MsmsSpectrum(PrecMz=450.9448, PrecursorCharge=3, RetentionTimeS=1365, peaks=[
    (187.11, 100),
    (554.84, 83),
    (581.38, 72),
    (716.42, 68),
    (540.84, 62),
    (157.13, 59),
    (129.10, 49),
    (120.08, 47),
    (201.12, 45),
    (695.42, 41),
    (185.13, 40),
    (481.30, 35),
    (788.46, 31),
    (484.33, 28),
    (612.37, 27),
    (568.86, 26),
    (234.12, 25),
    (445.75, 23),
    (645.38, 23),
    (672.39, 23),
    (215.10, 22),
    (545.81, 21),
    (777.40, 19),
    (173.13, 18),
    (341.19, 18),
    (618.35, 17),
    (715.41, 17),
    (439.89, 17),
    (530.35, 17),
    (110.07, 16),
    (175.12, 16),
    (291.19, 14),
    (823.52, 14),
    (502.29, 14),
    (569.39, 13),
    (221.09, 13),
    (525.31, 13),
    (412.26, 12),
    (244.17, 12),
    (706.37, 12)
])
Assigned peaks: 175.12 = y1 +R | 484.33 = y4 +PLV | 581.38 = y5 +P | 291.19 = y5++ | 695.42 = y6 +N | 823.52 = y7 +K | 412.26 = y7++ | 568.86 = y10++ +LTV | 215.10 = b2 +DV | 187.11 = a2
Best hit: DVLTVKNPPLVR (high)
Error: +7.0 ppm; Matched intensity: 28%; Bond coverage: 6 of 11; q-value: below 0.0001; Protein: Glutamate synthase, amidotransferase subunit, putative (DVU_1822, Q72B17); Species: Nitratidesulfovibrio vulgaris; Order taken from the database: D1-V2, L3-V5, P9-V11

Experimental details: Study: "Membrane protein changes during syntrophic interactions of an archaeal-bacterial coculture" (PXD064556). The study covers Nitratidesulfovibrio vulgaris str. Hildenborough and Methanococcus maripaludis S2. Sample details: material: whole cells; medium: CCMA medium, anaerobic, 37 °C; time: stationary phase. enzyme=trypsin. Instrument: Orbitrap Exploris 480, HCD.